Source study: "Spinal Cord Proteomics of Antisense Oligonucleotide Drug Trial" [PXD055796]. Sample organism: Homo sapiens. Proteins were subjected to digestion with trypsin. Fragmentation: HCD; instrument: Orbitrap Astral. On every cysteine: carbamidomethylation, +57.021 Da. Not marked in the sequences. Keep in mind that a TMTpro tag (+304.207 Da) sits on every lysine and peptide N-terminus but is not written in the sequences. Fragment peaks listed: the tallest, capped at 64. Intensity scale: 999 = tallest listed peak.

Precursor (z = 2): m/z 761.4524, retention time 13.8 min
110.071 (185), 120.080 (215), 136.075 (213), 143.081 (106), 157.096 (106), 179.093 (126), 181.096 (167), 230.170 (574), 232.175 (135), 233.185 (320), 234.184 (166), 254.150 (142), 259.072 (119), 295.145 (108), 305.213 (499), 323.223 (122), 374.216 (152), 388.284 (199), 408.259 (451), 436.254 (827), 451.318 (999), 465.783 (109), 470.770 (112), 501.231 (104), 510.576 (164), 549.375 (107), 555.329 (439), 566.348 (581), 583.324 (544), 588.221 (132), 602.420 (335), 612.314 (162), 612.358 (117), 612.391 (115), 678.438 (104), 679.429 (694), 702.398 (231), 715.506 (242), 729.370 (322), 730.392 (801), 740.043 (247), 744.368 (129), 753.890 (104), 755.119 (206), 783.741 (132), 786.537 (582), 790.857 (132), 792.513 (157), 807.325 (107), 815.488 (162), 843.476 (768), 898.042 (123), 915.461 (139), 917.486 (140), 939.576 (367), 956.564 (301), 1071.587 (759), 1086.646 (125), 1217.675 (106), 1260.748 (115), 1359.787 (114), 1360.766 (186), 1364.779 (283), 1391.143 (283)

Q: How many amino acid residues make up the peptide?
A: 7 residues.

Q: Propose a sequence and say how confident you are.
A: MFFLIDK
Estimated probability: 0.99

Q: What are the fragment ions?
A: {"120.08": "F immonium", "295.15": "int. FF", "305.21": "cleaved tag", "408.26": "a1", "436.25": "b1", "451.32": "y1", "555.33": "a2", "566.35": "y2", "583.32": "b2", "679.43": "y3", "702.40": "a3", "730.39": "b3", "792.51": "y4", "843.48": "b4", "939.58": "y5", "956.56": "b5", "1071.59": "b6", "1086.65": "y6"}